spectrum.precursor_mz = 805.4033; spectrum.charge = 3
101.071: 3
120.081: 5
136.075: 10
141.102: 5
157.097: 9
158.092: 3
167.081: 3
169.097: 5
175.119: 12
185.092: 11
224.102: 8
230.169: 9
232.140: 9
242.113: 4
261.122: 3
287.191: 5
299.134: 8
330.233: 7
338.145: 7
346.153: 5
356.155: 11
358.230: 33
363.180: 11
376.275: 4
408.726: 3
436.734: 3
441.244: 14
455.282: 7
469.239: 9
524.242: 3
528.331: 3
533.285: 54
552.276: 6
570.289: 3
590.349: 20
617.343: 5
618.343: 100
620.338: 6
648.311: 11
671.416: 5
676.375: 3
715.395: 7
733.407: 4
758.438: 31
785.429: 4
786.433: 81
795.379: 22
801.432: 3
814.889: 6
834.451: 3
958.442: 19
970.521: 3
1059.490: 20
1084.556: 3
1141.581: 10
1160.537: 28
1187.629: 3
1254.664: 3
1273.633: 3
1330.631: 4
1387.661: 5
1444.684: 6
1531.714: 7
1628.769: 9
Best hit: [TMT6plex]-GAPYPAPSGGGLTTYFDGIMGR
Estimated confidence: confident, 99%
Modified residues: a TMT 6/10/11-plex tag on the N-terminus
Monoisotopic mass: 2413.1939 Da
Mass error: -2.4 ppm
Intensity explained: 88%
Bond coverage: 20 of 21
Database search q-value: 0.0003
Protein match: TonB-dependent receptor (D0Y83_06845, A0A5P6NFF2)
Taxon: Qipengyuania flava
Observed mass: 2413.188 Da
Order taken from the database: G18-I19
Identified fragments: 120.081: immonium F | 136.075: immonium Y | 141.102: internal-AP-CO | 157.097: internal-PS-CO | 158.092: y1-NH3 | 167.081: internal-PS-H2O | 169.097: internal-AP | 175.119: y1 | 185.092: internal-PS | 224.102: internal-PSG-H2O | 230.169: tag ion | 232.140: y2 | 242.113: internal-PSG | 261.122: internal-PY | 287.191: b1 | 299.134: internal-PSGG | 330.233: a2 | 346.153: y3-NH3 | 356.155: internal-PSGGG | 358.230: b2 | 363.180: y3 | 455.282: b3 | 469.239: internal-PSGGGL | 533.285: y5 | 590.349: a4 | 618.343: b4 | 648.311: y6 | 715.395: b5 | 758.438: a6 | 786.433: b6 | 795.379: y7 | 814.889: y16²⁺ | 958.442: y8 | 970.521: b8 | 1059.490: y9 | 1084.556: b10 | 1141.581: b11 | 1160.537: y10 | 1254.664: b12 | 1330.631: y12 | 1387.661: y13 | 1444.684: y14 | 1531.714: y15 | 1628.769: y16

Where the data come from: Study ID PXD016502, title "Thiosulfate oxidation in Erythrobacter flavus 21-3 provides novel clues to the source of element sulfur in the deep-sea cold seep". The sample was taken from Qipengyuania flava. Conditions of this sample: strain: 21-3; genome: CP032228; material: cells; genotype: wild type; medium: 2216E marine broth in artificial seawater. Protein digestion was performed with trypsin. MS instrument: Q Exactive Plus | fragmentation: HCD.